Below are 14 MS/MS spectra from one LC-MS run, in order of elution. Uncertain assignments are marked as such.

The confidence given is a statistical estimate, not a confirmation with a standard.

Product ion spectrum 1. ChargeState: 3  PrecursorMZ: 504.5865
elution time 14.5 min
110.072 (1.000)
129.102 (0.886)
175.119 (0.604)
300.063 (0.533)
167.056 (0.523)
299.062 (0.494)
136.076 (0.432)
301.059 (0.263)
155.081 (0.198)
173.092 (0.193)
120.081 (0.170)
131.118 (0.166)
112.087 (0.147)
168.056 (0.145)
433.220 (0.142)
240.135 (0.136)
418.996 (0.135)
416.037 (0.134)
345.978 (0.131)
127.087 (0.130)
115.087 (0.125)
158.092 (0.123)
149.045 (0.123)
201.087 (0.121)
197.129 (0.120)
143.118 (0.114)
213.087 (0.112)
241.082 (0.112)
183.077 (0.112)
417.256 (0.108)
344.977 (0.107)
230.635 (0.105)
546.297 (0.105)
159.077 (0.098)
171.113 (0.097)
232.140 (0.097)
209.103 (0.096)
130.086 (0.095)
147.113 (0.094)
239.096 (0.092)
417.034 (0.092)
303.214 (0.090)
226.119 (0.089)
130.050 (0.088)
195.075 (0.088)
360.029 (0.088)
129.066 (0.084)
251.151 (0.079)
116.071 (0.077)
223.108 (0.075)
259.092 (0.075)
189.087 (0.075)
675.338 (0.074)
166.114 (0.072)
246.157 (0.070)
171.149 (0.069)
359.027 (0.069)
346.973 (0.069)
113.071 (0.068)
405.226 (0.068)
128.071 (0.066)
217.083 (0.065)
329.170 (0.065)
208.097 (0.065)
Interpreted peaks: y1 at 175.12; y2 at 303.21; y3 at 417.26; y4 at 546.30; y5 at 675.34; b2 at 201.09; b4++ at 226.12; y1-NH3 at 158.09; y5-H2O++ at 329.17; b2-H2O at 183.08; b4-H2O at 433.22; a2 at 173.09; imm(H) at 110.07; imm(R-NH3) at 112.09
Best match: EALHAVTDEENKR
Certainty: confident, 99%

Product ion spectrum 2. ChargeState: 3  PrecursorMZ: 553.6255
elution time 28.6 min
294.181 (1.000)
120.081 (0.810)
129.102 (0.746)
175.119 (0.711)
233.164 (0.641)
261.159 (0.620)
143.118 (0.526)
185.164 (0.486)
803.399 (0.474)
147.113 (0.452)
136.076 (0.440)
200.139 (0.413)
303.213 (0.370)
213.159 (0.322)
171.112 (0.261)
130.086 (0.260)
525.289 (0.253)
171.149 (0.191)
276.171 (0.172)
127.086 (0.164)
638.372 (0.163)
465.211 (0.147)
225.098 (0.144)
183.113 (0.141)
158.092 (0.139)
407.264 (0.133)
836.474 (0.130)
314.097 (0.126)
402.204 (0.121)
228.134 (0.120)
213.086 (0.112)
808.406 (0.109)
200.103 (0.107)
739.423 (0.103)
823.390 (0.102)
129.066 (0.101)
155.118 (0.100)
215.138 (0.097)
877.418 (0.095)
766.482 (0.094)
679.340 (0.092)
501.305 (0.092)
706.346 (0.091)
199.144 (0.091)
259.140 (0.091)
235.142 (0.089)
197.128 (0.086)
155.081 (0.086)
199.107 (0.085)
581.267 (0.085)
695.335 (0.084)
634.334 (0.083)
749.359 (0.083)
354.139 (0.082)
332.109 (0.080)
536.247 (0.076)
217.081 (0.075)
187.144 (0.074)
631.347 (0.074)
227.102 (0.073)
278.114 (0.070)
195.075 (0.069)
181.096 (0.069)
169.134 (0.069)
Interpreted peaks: y1 at 175.12; y4 at 525.29; y5 at 638.37; y6 at 739.42; y7 at 836.47; b2 at 228.13; b5 at 581.27; b7 at 823.39; y1-NH3 at 158.09; a2 at 200.14
Best match: NLSHELEPTLNVHR
Certainty: confident, 99%

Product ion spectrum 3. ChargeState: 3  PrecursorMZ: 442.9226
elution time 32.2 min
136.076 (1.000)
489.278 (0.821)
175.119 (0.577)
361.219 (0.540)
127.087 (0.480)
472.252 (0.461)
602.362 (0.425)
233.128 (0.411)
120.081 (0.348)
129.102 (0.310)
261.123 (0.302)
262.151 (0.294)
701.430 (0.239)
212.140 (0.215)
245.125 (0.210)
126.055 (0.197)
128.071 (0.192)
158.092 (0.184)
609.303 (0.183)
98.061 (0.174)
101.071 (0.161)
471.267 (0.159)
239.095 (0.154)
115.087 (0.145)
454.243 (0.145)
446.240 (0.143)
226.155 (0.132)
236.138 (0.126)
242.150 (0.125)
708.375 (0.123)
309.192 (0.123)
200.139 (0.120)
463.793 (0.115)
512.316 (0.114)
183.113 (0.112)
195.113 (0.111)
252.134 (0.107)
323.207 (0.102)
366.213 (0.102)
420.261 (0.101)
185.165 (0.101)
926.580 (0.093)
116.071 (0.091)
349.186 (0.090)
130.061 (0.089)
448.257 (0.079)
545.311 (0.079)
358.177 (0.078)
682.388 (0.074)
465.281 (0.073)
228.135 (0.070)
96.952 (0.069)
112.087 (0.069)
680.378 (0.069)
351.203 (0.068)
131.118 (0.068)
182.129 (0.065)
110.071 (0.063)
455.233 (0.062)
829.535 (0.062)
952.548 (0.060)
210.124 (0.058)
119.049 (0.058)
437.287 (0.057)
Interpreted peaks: y4 at 472.25; b2 at 261.12; b4 at 446.24; b8 at 952.55; y1-H2O at 129.10; y3-NH3 at 358.18; y4-NH3 at 455.23; y6-NH3 at 708.38; a2 at 233.13; imm(R-NH3) at 112.09
Best match: M[+15.9949]LGKRPRPPMK
Certainty: tentative, 50%
Competing matches: LSLNPPRTSSVR [doubtful, 5%]
The fragments do not clearly separate these candidates.

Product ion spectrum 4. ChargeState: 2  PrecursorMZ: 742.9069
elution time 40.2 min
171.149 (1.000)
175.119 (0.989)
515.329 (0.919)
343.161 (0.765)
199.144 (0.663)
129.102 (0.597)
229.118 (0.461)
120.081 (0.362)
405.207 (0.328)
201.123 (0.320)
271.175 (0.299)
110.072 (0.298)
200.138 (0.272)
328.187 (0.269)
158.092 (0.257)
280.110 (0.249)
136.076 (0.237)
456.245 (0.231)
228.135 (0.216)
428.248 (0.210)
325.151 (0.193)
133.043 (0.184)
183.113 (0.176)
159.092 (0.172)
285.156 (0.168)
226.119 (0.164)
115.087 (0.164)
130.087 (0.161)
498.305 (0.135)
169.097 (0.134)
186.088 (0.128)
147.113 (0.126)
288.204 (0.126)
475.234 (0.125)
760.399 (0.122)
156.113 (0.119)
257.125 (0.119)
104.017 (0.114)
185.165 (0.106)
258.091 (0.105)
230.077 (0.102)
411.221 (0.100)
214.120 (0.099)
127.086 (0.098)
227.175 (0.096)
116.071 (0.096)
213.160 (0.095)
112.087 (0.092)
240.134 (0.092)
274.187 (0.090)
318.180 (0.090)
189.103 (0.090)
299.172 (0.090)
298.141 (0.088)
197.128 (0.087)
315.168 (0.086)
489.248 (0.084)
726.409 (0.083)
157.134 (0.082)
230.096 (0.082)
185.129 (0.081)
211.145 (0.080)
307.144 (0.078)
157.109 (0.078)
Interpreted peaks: y1 at 147.11; y3 at 318.18; y4 at 405.21; y8 at 760.40; b2 at 199.14; b3 at 328.19; y1-H2O at 129.10; y1-NH3 at 130.09; a2 at 171.15
Best match: VVEVNALANAVSGNK
Certainty: fairly confident, 90%

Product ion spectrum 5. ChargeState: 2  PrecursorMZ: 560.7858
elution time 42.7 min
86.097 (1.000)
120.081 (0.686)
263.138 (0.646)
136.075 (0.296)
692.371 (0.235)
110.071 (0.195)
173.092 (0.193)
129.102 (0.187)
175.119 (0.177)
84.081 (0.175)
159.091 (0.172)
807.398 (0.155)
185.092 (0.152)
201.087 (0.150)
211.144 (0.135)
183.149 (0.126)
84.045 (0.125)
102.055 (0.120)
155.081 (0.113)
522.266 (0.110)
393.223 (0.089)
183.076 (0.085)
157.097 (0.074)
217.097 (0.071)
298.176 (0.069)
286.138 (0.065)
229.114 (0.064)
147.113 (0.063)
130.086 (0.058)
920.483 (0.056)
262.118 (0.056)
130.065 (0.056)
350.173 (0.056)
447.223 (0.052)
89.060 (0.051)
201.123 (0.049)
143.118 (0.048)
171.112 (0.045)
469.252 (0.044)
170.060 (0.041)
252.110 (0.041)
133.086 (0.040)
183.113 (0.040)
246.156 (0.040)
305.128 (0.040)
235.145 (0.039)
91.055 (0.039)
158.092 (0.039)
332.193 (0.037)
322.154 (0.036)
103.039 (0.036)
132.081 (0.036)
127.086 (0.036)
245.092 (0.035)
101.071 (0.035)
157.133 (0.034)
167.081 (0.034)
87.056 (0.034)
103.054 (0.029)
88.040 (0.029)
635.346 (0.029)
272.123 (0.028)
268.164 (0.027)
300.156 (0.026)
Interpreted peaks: y1 at 175.12; y2 at 246.16; y3 at 393.22; y4 at 522.27; y5 at 635.35; y6 at 692.37; y7 at 807.40; y8 at 920.48; b2 at 201.09; y1-NH3 at 158.09; b2-H2O at 183.08; a1 at 102.06; a2 at 173.09; int(GL-CO) at 143.12; int(GL) at 171.11; int(LDG) at 286.14; int(ALD) at 300.16; int(GLEF) at 447.22; imm(E-H2O) at 84.05; imm(L/I) at 86.10; imm(D) at 88.04; imm(F) at 120.08
Best match: EALDGLEFAR
Certainty: fairly confident, 90%
Competing matches: EALDGIEFAR [doubtful, 10%]
These differ only by I and L, which have the same mass.

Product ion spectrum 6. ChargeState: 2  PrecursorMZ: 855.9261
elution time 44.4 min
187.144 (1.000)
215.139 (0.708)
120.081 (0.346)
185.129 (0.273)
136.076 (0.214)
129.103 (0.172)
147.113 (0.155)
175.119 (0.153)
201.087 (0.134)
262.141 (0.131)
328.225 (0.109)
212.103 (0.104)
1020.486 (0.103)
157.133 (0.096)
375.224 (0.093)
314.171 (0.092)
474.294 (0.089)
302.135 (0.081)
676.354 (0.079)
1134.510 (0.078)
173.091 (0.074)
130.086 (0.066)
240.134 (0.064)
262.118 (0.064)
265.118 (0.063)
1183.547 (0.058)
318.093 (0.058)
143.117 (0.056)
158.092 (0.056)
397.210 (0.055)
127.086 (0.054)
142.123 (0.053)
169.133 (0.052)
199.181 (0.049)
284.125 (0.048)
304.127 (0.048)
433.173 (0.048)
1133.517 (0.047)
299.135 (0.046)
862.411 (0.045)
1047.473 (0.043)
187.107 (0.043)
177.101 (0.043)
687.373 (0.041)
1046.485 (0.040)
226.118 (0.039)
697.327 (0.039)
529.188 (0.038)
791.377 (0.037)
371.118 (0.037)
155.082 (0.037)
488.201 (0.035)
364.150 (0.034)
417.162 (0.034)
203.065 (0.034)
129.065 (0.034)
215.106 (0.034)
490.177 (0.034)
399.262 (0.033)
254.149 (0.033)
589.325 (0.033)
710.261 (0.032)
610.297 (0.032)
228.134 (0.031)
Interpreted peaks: y1 at 147.11; y2 at 262.14; y3 at 375.22; y4 at 474.29; y5 at 589.33; y6 at 676.35; y7 at 791.38; y8 at 862.41; y10 at 1020.49; y11 at 1183.55; b2 at 215.14; b3 at 328.23; b4 at 399.26; y1-H2O at 129.10; y1-NH3 at 130.09; a2 at 187.14; int(TA-H2O) at 155.08; int(IA-CO) at 157.13; int(TA) at 173.09; int(IA) at 185.13; int(AE) at 201.09; int(DS) at 203.07; int(SDV-H2O) at 284.13; int(SDV) at 302.14; int(IAE) at 314.17; int(DSD) at 318.09; int(AEY) at 364.15; int(DSDV) at 417.16; imm(Y) at 136.08
Best match: TIIAEYGTADSDVLDK
Certainty: confident, 99%

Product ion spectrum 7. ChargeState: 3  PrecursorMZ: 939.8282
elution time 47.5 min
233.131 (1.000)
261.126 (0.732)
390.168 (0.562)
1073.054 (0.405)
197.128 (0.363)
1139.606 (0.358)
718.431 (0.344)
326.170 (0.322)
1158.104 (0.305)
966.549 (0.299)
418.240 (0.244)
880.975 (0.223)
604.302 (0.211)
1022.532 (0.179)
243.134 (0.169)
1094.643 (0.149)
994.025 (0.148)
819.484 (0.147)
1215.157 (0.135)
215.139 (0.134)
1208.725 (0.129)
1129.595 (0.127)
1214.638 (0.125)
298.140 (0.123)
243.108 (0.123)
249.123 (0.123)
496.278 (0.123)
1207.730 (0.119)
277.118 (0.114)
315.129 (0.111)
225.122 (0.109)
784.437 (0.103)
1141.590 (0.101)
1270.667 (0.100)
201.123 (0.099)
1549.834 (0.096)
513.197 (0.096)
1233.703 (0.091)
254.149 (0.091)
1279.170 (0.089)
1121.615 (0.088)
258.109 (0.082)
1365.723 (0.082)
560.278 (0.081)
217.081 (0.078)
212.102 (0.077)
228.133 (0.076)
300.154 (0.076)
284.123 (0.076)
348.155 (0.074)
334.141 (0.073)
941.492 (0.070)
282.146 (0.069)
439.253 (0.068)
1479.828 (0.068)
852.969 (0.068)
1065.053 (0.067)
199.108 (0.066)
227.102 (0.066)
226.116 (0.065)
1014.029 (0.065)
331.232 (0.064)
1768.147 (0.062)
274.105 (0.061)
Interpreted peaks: y4 at 418.24; y6 at 604.30; y11 at 1139.61; y17++ at 880.98; y19++ at 994.03; y20++ at 1022.53; y21++ at 1073.05; y22++ at 1129.60; y23++ at 1158.10; y24++ at 1214.64; y25++ at 1279.17; b2 at 261.13; b3 at 390.17; b5 at 560.28; y13-NH3 at 1365.72; y15-NH3 at 1549.83; y20-NH3++ at 1014.03; y25-NH3++ at 1270.67; b2-CH4SO at 197.13; b3-CH4SO at 326.17; b4-CH4SO at 439.25; b5-CH4SO at 496.28; a2 at 233.13; int(PE-CO) at 199.11; int(LS) at 201.12; int(IT) at 215.14; int(IE-H2O) at 225.12; int(PE) at 227.10; int(IE) at 243.13; int(GEA) at 258.11; int(ELG-H2O) at 282.15; int(GPE) at 284.12; int(ELG) at 300.15
Best match: M[+15.9949]IELGITGPEGHALSRPPVLEGEATAR
Certainty: fairly confident, 90%

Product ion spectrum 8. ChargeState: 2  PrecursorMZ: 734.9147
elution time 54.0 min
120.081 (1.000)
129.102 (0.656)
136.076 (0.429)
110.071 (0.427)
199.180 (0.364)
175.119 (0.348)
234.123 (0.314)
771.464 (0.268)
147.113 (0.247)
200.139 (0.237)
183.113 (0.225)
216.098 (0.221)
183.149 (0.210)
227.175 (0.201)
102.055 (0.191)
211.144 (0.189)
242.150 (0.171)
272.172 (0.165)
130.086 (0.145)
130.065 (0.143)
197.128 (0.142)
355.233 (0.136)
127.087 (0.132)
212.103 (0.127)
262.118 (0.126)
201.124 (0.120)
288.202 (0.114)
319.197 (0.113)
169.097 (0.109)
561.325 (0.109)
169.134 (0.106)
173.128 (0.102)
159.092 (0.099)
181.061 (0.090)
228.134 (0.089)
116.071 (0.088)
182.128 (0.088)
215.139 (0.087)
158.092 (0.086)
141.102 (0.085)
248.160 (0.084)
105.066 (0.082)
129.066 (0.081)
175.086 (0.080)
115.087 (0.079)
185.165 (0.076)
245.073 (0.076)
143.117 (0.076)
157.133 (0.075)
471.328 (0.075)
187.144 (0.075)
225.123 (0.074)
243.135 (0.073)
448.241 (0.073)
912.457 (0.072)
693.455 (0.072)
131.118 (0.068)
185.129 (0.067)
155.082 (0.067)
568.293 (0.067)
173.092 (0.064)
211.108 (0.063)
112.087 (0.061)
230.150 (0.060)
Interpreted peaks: y1 at 147.11; y2 at 248.16; y3 at 319.20; y4 at 448.24; y5 at 561.33; y7 at 771.46; b2 at 227.18; b3 at 355.23; y1-H2O at 129.10; y1-NH3 at 130.09; y2-H2O at 230.15; a2 at 199.18; imm(E) at 102.06
Best match: LLQVEDPLLEATK
Certainty: confident, 99%

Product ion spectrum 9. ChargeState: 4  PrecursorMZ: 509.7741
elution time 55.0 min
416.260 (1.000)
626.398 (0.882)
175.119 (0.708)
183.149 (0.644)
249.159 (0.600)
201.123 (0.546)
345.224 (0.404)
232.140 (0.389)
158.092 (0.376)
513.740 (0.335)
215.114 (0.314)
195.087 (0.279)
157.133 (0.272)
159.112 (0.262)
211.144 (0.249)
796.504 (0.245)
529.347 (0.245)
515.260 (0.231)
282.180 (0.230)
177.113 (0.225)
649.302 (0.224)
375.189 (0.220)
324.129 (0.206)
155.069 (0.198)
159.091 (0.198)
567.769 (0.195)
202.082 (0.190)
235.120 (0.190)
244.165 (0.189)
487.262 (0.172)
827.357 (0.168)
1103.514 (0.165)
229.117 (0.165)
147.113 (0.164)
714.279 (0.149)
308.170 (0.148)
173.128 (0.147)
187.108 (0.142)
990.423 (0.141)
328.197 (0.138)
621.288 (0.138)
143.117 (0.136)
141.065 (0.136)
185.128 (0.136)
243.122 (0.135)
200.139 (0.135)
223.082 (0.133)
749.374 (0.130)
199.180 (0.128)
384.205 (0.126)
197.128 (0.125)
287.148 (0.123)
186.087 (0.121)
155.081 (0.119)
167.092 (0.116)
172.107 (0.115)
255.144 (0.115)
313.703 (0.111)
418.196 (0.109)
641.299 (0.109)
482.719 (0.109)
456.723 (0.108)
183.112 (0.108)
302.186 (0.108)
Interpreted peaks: y1 at 175.12; y2 at 232.14; y3 at 345.22; y4 at 416.26; y5 at 529.35; y6 at 626.40; y6++ at 313.70; y8 at 796.50; b8 at 990.42; b9 at 1103.51; b11++ at 649.30; y1-NH3 at 158.09; y2-NH3 at 215.11; y3-NH3 at 328.20; a2 at 249.16; int(PIA) at 282.18; int(LHG) at 308.17; int(DAH) at 324.13
Best match: YLDAHFNELHGLPIAIGR
Certainty: confident, 99%

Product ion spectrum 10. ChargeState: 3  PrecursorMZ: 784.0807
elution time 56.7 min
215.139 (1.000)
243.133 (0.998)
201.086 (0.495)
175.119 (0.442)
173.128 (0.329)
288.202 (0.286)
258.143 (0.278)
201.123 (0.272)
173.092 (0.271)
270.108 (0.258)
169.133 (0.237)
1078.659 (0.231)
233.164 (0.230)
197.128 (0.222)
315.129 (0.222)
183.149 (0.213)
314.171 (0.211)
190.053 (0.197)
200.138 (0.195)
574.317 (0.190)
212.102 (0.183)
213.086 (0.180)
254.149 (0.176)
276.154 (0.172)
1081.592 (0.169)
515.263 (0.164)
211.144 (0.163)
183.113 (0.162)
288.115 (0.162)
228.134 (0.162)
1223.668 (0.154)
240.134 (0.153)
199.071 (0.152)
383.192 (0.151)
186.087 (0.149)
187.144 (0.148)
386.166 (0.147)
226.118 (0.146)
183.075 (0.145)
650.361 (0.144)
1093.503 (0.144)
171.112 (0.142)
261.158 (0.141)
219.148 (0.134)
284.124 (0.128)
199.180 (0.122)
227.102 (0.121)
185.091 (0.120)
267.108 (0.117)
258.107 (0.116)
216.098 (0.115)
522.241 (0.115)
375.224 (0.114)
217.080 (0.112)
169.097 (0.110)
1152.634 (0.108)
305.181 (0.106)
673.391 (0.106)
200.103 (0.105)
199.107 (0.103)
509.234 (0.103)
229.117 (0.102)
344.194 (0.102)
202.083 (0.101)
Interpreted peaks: y2 at 276.15; y3 at 375.22; y5 at 574.32; y6 at 673.39; y10 at 1081.59; y11 at 1152.63; y12 at 1223.67; b2 at 243.13; b3 at 314.17; y2-H2O at 258.14; a2 at 215.14; int(AES-H2O) at 270.11; int(AES) at 288.12; int(AEN) at 315.13; int(AENA) at 386.17
Best match: IEAESIAENAVAAHSALVAQVEK
Certainty: fairly confident, 90%

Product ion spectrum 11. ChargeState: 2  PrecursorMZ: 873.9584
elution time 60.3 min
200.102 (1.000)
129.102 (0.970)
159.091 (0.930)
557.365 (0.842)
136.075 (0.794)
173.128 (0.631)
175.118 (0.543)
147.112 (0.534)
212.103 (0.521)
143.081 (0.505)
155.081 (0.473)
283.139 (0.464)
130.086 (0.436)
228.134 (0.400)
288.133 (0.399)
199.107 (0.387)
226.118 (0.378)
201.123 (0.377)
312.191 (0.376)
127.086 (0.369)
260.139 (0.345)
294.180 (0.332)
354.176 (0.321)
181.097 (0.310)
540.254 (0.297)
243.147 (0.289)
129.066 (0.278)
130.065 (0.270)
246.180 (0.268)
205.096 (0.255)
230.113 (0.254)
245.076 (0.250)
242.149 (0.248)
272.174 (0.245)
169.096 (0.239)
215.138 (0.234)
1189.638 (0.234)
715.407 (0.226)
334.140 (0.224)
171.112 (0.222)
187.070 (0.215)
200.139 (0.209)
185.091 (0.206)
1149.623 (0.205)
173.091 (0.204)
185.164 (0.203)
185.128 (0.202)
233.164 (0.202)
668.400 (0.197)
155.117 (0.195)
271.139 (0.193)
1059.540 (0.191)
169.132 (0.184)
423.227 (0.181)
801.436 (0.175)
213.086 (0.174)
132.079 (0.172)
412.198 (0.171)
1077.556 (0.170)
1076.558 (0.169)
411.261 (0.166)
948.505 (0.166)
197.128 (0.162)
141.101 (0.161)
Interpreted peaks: y1 at 147.11; y2 at 246.18; y5 at 557.37; y7 at 801.44; y8 at 948.51; y9 at 1076.56; y10 at 1189.64; b2 at 143.08; b3 at 200.10; b4 at 271.14; y1-H2O at 129.10; y1-NH3 at 130.09; y6-H2O at 668.40; y9-NH3 at 1059.54; b5-H2O at 354.18; b6-H2O at 540.25; int(GAT-H2O) at 212.10; int(GAT) at 230.11; int(PTL-H2O) at 294.18; int(PTL) at 312.19; int(PTLV) at 411.26; imm(W) at 159.09; y9 13C at 1077.56
Best match: AAGATWIQFDEPTLVK
Certainty: confident, 99%

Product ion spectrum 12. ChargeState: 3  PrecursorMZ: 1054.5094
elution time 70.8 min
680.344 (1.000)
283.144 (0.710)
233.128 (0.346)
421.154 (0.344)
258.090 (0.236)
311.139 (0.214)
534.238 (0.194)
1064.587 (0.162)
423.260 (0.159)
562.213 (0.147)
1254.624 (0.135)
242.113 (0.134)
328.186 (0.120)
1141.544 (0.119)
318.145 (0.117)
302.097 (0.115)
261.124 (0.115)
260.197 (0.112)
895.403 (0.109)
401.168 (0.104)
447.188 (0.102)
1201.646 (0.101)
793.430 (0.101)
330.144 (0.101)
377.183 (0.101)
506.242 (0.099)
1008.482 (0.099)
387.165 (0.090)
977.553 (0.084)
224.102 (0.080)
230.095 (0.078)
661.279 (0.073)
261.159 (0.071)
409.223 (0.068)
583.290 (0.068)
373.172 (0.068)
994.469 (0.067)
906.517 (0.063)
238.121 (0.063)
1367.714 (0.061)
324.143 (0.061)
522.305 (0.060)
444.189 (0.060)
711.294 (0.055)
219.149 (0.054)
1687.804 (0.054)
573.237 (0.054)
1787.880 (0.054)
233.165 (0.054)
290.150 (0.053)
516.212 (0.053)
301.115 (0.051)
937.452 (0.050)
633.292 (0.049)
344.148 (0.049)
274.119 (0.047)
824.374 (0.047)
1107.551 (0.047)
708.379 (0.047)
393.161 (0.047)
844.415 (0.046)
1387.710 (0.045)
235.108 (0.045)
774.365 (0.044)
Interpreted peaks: y2 at 260.20; y3 at 423.26; y4 at 583.29; y5 at 680.34; y6 at 793.43; y7 at 906.52; y8 at 977.55; y9 at 1064.59; y10 at 1201.65; y11 at 1387.71; y14 at 1687.80; y14++ at 844.42; b2 at 311.14; b5-H2O at 534.24; a2 at 283.14; int(SGP-H2O) at 224.10; int(PC[+57.0215]-CO) at 230.10; int(PY-CO) at 233.13; int(IF-CO) at 233.17; int(FS) at 235.11; int(SGP) at 242.11; int(PC[+57.0215]) at 258.09; int(PY) at 261.12; int(IF) at 261.16; int(AND) at 301.12; int(GED) at 302.10; int(GPY) at 318.15; int(WH) at 324.14; int(DVI) at 328.19; int(GEDV) at 401.17; int(HSAL) at 409.22; int(PC[+57.0215]Y) at 421.15; int(PYGE) at 447.19; int(PYGED) at 562.21; int(PYGEDV) at 661.28
Best match: YFSGPYGEDVIFVANDWHSALIPC[+57.0215]YLK
Certainty: fairly confident, 90%

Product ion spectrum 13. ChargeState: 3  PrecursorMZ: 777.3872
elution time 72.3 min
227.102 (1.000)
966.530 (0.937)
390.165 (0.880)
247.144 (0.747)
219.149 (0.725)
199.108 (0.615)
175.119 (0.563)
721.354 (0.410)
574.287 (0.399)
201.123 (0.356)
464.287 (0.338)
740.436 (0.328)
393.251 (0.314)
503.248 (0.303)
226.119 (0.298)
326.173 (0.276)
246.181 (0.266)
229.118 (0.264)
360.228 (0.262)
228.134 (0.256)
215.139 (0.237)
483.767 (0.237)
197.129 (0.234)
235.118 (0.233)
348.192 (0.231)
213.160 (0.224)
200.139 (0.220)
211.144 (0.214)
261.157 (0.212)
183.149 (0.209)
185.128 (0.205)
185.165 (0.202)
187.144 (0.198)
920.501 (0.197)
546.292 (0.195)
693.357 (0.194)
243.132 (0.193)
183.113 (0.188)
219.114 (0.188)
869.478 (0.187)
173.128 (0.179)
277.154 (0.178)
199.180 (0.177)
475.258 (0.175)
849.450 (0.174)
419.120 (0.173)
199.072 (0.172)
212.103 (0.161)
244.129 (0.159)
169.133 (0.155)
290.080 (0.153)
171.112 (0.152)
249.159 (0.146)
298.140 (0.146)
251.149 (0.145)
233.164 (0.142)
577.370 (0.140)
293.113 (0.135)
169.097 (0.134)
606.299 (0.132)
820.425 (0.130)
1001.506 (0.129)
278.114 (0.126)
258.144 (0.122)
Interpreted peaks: y2 at 246.18; y3 at 393.25; y3++ at 197.13; y4 at 464.29; y5 at 577.37; y6 at 740.44; y7 at 869.48; y8 at 966.53; y8++ at 483.77; b2 at 247.14; b3 at 360.23; b5 at 606.30; y8-NH3++ at 475.26; a2 at 219.15; int(YLA) at 348.19; int(PEY) at 390.17; int(C[+57.0215]EE) at 419.12; int(IPEY) at 503.25; int(PEYLA) at 574.29; int(PEYLAF) at 721.35
Best match: VFIMDNC[+57.0215]EELIPEYLAFVK
Certainty: confident, 99%

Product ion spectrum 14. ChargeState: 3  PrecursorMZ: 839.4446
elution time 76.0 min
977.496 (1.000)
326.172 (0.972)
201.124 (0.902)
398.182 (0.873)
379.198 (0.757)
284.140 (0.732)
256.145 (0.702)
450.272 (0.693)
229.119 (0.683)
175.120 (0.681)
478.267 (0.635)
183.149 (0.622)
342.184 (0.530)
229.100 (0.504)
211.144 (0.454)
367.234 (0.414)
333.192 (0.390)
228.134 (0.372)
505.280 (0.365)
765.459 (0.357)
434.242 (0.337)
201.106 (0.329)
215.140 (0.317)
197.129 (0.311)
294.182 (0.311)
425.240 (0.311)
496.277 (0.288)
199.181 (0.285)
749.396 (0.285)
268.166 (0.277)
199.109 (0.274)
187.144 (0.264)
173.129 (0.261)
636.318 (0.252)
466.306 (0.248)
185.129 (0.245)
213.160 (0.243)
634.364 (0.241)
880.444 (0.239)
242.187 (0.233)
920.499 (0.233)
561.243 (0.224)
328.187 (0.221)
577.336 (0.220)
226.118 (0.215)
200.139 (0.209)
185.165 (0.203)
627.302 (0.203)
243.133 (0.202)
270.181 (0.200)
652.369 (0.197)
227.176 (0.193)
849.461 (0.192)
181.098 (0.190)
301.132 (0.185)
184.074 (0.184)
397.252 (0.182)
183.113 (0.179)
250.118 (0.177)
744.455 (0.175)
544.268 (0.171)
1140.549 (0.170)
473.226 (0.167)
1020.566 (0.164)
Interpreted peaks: y2 at 333.19; y3 at 434.24; y4 at 505.28; y5 at 636.32; y6 at 749.40; y7 at 880.44; y8 at 977.50; y9 at 1140.55; b5 at 496.28; b7 at 652.37; b8 at 765.46; b4-H2O at 379.20; b5-H2O at 478.27; b6-H2O at 577.34; b7-H2O at 634.36; a2 at 199.11; int(PIG) at 268.17; int(IGV) at 270.18; int(PML) at 342.18; int(PIGV) at 367.23; int(PWN) at 398.18; int(PIGVV) at 466.31; int(PMLM) at 473.23; int(PWNY) at 561.24
Best match: EPIGVVGLITPWNYPMLMATWK
Certainty: confident, 99%

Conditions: For digestion, trypsin was used. The method of fragmentation was HCD.